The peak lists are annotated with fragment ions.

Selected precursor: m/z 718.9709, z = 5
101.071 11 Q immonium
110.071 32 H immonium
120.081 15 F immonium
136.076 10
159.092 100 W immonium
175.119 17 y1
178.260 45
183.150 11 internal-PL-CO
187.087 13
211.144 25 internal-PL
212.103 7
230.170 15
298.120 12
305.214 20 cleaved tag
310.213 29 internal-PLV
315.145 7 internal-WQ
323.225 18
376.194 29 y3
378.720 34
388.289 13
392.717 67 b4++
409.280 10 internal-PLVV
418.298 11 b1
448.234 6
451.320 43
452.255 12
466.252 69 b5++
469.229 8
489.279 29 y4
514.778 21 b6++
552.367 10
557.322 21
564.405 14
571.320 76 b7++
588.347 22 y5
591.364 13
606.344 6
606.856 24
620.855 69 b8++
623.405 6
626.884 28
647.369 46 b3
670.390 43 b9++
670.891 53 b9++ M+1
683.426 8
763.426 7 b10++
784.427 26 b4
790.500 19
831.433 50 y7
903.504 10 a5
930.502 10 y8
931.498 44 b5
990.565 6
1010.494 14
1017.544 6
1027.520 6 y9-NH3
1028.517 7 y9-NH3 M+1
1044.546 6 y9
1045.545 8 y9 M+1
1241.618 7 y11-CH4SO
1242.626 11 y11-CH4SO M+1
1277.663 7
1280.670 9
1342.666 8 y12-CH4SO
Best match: (+304.21)-LNDHFPLVVWQTGSGTQTNM(+15.99)NVNEVISNR
ID confidence: 0.90
PTMs: a TMTpro tag on the N-terminus and oxidation on M20
Calculated monoisotopic mass: 3589.7908 Da
Error: +7.6 ppm
Matched intensity: 70%
Protein: Fumarate hydratase, mitochondrial (Fh, P97807)
Location: 129-157
Observed mass: 3589.818 Da

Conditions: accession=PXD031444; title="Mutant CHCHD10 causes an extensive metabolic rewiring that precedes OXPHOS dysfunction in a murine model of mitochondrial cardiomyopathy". Organism(s): Mus musculus. Protein digestion was performed with trypsin. Instrument = Orbitrap Fusion Lumos; fragmentation = HCD.